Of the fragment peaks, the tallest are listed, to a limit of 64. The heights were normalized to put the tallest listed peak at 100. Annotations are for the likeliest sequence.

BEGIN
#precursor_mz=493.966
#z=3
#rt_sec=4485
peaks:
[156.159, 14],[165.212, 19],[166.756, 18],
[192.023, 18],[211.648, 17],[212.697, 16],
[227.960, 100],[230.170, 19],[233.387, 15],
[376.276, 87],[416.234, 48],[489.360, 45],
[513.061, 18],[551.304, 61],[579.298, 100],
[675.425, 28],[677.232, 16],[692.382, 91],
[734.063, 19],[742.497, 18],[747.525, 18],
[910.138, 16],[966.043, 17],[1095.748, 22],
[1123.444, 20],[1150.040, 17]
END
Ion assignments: 376.28 (y1 +K(+229.16)), 489.36 (y2 +I), 675.43 (y4 +GE), 416.23 (b2 +(+229.16)-EG), 579.30 (b3 +Y), 692.38 (b4 +L), 551.30 (a3), 230.17 (cleaved tag)
Peptide candidates:
- (+229.16)-EGYLLGEIK(+229.16) - 0.99
Theoretical neutral mass: 1478.8750 Da | Share of listed intensity explained: 55% | Bonds covered: 6 of 8 | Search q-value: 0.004 | Measured neutral mass: 1478.876 Da

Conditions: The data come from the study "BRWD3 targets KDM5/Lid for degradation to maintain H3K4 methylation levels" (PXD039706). In terms of species, the sample is from Drosophila melanogaster. 18-24 h embryos lysed in NP40 buffer; anti-HA magnetic bead IP; methanol/chloroform precipitation, trypsin digestion, TMT10plex labelling, pooled; MudPIT (C18/SCX) nanoLC-MS/MS with data-dependent HCD on Orbitrap. Experimental condition: material: embryos; time: 18-24 h after egg laying; extract: anti-HA immunoprecipitation; mixed conditions: BRWD3-HA IP and Oregon-R control IP, 3 replicates each. For digestion, trypsin was used. Fragmentation: HCD; instrument: Orbitrap Fusion.